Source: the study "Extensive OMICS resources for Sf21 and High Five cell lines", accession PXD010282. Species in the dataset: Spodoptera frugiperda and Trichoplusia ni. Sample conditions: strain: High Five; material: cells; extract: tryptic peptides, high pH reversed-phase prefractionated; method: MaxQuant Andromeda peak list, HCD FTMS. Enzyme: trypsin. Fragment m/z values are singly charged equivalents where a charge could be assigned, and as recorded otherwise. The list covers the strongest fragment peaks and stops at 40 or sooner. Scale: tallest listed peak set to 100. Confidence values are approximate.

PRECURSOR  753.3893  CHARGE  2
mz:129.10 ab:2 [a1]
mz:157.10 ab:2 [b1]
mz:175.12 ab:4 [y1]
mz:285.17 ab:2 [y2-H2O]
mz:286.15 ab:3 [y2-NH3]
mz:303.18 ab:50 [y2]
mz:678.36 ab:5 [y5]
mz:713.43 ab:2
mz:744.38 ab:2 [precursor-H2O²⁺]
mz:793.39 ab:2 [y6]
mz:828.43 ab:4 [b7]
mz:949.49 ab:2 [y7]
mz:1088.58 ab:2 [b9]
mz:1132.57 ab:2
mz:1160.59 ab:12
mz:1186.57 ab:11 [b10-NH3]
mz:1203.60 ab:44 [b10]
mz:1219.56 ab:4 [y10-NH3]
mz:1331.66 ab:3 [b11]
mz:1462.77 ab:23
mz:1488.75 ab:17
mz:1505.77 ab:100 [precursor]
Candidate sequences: {"(+43.01)-LISAERDFIDQR": "strong"}
Chemical formula: C64H104N20O22 | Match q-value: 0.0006 | Source protein: T-complex protein 1 subunit zeta (LOC113496326, A0A7E5VT10) | Position in protein: 259-270 | Measured neutral mass: 1504.764 Da